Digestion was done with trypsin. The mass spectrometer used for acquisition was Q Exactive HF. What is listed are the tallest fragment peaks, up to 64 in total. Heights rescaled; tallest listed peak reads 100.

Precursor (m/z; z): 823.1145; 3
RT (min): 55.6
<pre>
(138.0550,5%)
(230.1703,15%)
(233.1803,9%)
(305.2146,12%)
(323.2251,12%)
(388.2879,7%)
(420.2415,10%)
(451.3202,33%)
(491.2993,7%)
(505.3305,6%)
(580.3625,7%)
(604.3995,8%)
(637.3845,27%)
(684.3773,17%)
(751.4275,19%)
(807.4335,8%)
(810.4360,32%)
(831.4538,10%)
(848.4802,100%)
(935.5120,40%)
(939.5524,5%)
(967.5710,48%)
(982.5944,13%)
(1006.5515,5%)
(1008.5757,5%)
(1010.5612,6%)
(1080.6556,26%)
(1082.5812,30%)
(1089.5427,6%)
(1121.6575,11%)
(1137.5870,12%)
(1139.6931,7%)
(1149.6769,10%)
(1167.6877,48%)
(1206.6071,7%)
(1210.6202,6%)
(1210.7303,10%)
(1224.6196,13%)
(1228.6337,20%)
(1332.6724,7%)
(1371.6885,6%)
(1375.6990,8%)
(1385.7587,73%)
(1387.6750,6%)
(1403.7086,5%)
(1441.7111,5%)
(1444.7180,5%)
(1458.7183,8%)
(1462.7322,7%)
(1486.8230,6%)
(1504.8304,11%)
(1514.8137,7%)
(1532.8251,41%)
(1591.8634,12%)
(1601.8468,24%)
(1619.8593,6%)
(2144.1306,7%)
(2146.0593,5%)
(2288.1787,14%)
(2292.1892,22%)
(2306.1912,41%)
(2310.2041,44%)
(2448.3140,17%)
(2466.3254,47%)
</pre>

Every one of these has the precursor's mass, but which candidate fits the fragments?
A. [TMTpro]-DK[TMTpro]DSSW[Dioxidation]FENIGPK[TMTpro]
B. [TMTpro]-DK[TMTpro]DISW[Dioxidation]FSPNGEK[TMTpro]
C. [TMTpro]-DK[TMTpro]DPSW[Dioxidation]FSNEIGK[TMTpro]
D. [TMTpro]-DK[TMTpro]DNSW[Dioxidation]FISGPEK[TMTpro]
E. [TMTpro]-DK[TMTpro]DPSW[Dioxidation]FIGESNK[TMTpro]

B
Matching b and y ions: 3 for A, 16 for B, 4 for C, 4 for D and 4 for E.

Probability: 90%
Interpreted peaks: y5+ 848.4802, b6+ 1385.7587, b3+ 967.5710, b5+ 1167.6877, b7+ 1532.8251, y6+ 935.5120, y1+ 451.3202, b8++ 810.4360, y7+ 1082.5812, y3+ 637.3845, b4+ 1080.6556, b8-H2O+ 1601.8468, y4+ 751.4275, b6-H2O++ 684.3773, a8+ 1591.8634, whole tag 305.2146, a7+ 1504.8304, b5-H2O+ 1149.6769, b1+ 420.2415, y5-NH3+ 831.4538, y2+ 580.3625, a5+ 1139.6931, b7-H2O+ 1514.8137, y9+ 1387.6750, b8+ 1619.8593